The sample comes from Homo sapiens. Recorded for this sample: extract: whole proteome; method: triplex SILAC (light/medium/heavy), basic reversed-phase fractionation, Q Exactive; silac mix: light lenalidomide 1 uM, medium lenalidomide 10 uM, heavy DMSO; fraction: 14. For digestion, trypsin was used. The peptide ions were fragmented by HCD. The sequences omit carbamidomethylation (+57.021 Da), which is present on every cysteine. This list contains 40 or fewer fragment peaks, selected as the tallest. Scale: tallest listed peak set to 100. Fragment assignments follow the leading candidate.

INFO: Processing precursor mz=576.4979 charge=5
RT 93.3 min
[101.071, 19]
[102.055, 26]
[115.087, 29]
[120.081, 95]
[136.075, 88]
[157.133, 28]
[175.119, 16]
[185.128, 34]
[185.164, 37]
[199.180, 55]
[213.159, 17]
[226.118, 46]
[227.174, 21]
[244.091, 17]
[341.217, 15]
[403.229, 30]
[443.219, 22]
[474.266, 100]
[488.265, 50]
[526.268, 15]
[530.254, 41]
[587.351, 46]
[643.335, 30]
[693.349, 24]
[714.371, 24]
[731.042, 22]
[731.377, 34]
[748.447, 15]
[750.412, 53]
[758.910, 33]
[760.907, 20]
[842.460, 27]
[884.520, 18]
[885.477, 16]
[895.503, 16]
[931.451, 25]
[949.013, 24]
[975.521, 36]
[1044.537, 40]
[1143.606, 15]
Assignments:
| m/z | ion |
|---|---|
| 101.071 | a2 |
| 102.055 | E immonium |
| 120.081 | F immonium |
| 136.075 | Y immonium |
| 157.133 | int LA-CO |
| 175.119 | y1 |
| 185.128 | int LA |
| 185.164 | int LV-CO |
| 213.159 | int LV |
| 226.118 | int PQ |
| 244.091 | int NE |
| 403.229 | y3 |
| 474.266 | y4 |
| 488.265 | y8++ |
| 587.351 | y5 |
| 750.412 | y6 |
| 931.451 | b9 |
| 975.521 | y8 |
| 1044.537 | b10 |
| 1143.606 | b11 |
First choice: AGLSLKDMDLVEVNEAFAPQYLAVER
Match confidence: 90%
Modifications: none
Calculated mass: 2877.4582 Da
Error: -1.8 ppm
Bonds covered: 9 of 25
Source protein: 3-ketoacyl-CoA thiolase, mitochondrial (ACAA2, P42765)
Residues: 307-332
Measured neutral mass: 2877.453 Da